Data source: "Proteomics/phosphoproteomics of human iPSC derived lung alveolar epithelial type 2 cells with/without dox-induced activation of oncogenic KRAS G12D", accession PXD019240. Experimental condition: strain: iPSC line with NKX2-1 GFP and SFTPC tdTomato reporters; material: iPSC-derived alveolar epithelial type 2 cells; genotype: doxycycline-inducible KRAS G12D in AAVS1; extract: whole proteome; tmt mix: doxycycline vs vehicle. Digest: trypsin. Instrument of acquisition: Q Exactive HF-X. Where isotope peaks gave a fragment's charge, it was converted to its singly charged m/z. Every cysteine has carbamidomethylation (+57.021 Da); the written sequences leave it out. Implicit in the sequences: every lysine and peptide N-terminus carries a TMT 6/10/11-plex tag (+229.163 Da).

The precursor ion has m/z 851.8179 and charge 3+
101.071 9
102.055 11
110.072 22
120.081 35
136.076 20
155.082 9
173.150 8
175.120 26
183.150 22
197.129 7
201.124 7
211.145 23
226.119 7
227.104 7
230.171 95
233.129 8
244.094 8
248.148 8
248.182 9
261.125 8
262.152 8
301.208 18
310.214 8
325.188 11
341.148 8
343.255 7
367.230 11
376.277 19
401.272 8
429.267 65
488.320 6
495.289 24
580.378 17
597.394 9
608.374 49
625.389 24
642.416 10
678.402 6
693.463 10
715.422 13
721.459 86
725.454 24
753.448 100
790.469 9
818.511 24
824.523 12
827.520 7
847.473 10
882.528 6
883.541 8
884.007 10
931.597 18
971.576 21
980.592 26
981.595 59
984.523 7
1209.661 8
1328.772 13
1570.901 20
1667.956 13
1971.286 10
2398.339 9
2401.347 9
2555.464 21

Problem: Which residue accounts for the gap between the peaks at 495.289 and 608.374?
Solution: Here the gap is 113.085, a match for leucine or isoleucine (L/I) with its residue mass of 113.084.

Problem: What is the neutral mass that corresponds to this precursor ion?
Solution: The expression (m/z − 1.00728) × 3 evaluates to 2552.432 Da.

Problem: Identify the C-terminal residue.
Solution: Residue: arginine (R).

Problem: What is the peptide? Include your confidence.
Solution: HQLLPLVADGAGGDPGPLQLLSR
Certainty: firm
Next best: nothing close

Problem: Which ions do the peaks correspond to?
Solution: 175.120: y1, 262.152: y2, 488.320: y4, 883.541: y8, 980.592: y9, 1209.661: y12, 367.230: b1, 495.289: b2, 248.148: b2(2+), 608.374: b3, 721.459: b4, 818.511: b5, 931.597: b6, 580.378: a3, 693.463: a4, 244.094: int ADG, 310.214: int PLV, 101.071: imm. Q, 110.072: imm. H, 230.171: tag ion